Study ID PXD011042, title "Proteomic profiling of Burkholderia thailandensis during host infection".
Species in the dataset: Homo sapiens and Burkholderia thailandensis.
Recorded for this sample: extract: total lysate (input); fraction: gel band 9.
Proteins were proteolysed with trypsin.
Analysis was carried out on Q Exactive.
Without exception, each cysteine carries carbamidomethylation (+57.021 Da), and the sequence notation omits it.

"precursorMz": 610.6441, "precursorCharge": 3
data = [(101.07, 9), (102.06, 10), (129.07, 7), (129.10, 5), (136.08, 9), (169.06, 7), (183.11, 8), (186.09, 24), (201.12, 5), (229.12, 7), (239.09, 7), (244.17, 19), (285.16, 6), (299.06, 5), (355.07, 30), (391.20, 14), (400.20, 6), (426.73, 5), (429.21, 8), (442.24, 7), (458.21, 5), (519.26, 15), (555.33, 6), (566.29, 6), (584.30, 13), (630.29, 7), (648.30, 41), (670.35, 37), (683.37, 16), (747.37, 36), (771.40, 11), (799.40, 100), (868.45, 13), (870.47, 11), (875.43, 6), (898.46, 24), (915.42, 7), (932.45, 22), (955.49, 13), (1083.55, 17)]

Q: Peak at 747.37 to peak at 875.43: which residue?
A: The interval measures 128.06 and matches glutamine (Q), residue mass 128.06.

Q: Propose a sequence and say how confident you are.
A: LRGDLDEVGQVEQM(+15.99)PK (good, 90%)

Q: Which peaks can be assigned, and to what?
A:
101.07 imm(Q)
102.06 imm(E)
129.10 y1-H2O
186.09 internal GQ
201.12 internal DL-CO
229.12 internal DL
244.17 y2
285.16 internal VGQ
391.20 y3
400.20 b7 2+
429.21 y7-H2O 2+
442.24 b4
458.21 y8-NH3 2+
519.26 y4
555.33 b5
584.30 y5-CH4SO
630.29 y5-H2O
648.30 y5
670.35 b6
683.37 y6-CH4SO
747.37 y6
771.40 a7
799.40 b7
868.45 y8-CH4SO
870.47 a8
875.43 y7
898.46 b8
915.42 y8-NH3
932.45 y8
955.49 b9
1083.55 b10

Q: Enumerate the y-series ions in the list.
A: y2, y3, y4, y5, y6, y7 and y8.

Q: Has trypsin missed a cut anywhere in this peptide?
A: 1 skipped, after R2.

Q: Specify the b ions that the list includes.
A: b4, b5, b6, b7, b8, b9 and b10.